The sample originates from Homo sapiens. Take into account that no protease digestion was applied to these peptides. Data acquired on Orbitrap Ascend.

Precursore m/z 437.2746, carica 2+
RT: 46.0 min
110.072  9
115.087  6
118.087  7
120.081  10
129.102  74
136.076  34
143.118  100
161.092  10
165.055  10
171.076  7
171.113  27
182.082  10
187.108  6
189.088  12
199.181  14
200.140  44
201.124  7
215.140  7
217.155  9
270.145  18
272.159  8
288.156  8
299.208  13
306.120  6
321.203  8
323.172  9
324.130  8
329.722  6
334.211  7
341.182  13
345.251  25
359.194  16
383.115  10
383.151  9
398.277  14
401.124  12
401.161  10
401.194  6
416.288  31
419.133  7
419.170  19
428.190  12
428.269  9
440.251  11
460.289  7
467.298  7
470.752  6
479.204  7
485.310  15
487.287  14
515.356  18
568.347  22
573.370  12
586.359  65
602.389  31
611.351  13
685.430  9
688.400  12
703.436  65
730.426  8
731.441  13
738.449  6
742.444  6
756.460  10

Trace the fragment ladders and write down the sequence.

Precursor neutral mass is 872.535 Da (m/z 437.2746, charge state 2+).

Stepping through the y ions from the C-terminus, beginning from water plus a proton (19.018):
y1 118.087: +99.069 = V
y2 217.155: +99.068 = V
y3 345.251: +128.096 = K
y4 416.288: +71.037 = A
y5 515.356: +99.068 = V
y6 602.389: +87.033 = S
y7 703.436: +101.047 = T
From the last y ion up to MH+: 170.11 = tentatively A + V, or G + L/I, order unknown

b series (read from the N-terminus; start 1.007, a proton):
b2 171.113: +170.106 = tentatively A + V, or G + L/I, order unknown
b3 272.159: +101.046 = T
b4 359.194: +87.035 = S
b? 756.460: +397.266 = an unresolved gap
From the last b ion to the whole peptide (MH+ - H2O): 99.07 = V

These singly charged ions give only part of the sequence: <gap 170.106>TSVAKVV.

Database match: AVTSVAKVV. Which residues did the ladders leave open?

170.106 Da is AV, whose residues add up to 170.106.
Peptide mass: 872.533 Da (calculated).

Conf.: high, 99%
Annotated peaks: [(118.09, "y1"), (143.12, "a2"), (171.11, "b2"), (217.16, "y2"), (270.15, "internal VTS-H2O"), (272.16, "b3"), (288.16, "internal VTS"), (299.21, "internal VAK"), (341.18, "b4-H2O"), (345.25, "y3"), (359.19, "b4"), (398.28, "y4-H2O"), (416.29, "y4"), (428.27, "precursor-H2O 2+"), (440.25, "b5-H2O"), (515.36, "y5"), (602.39, "y6"), (685.43, "y7-H2O"), (703.44, "y7"), (738.45, "b8-H2O"), (756.46, "b8")]